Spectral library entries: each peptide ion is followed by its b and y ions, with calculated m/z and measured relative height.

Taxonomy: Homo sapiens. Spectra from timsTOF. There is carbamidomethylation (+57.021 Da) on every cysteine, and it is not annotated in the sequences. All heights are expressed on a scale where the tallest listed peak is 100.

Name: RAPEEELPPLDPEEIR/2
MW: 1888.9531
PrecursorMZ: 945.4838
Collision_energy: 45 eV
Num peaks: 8
417.246 53 y(3)
454.241 40 b(4)
643.341 100 y(5)
712.326 34 b(6)
825.410 36 b(7)
1019.516 29 b(9)
1132.600 26 b(10)
1247.627 33 b(11)

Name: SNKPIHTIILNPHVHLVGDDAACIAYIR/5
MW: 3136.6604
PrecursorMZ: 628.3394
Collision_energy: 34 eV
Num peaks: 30
288.203 20 y(2)
330.177 26 b(3)
339.190 15 b(6)^2+
389.714 31 b(7)^2+
398.213 14 y(6)^2+
446.256 22 b(8)^2+
451.266 16 y(3)
502.798 11 b(9)^2+
522.303 100 y(4)
559.340 11 b(10)^2+
616.362 22 b(11)^2+
635.388 33 y(5)
677.373 7 b(6)
733.417 15 b(13)^2+
778.421 13 b(7)
782.952 15 b(14)^2+
795.418 47 y(6)
866.455 6 y(7)
891.505 7 b(8)
908.023 13 b(16)^2+
937.492 9 y(8)
957.557 11 b(17)^2+
1004.589 7 b(9)
1043.581 12 b(19)^2+
1101.095 4 b(20)^2+
1117.673 4 b(10)
1136.614 13 b(21)^2+
1172.132 9 b(22)^2+
1224.568 4 y(11)
1231.716 4 b(11)

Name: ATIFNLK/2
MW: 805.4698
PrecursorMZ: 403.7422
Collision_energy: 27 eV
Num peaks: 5
260.197 62 y(2)
374.240 96 y(3)
521.308 62 y(4)
634.392 100 y(5)
735.440 45 y(6)

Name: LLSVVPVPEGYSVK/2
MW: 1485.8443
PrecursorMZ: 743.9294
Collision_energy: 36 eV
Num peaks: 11
314.207 45 b(3)
413.276 85 b(4)
512.344 31 b(5)
553.298 26 y(5)
682.341 41 y(6)
708.465 22 b(7)
779.393 37 y(7)
975.515 100 y(9)
1074.583 11 y(10)
1173.651 14 y(11)
1260.683 4 y(12)

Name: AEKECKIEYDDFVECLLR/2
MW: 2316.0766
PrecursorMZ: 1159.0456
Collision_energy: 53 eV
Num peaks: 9
329.182 77 b(3)
458.225 68 b(4)
746.350 93 b(6)
936.497 41 y(7)
988.477 96 b(8)
1051.524 23 y(8)
1151.540 86 b(9)
1266.567 8 b(10)
1329.614 100 y(10)

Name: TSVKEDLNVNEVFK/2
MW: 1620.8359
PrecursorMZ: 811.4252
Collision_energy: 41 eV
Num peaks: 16
294.181 100 y(2)
393.250 59 y(3)
416.250 9 b(4)
522.292 63 y(4)
545.293 40 b(5)
636.335 21 y(5)
660.320 19 b(6)
735.404 99 y(6)
773.404 52 b(7)
849.446 61 y(7)
887.447 11 b(8)
962.531 31 y(8)
1077.557 49 y(9)
1206.600 62 y(10)
1229.601 37 b(11)
1328.669 34 b(12)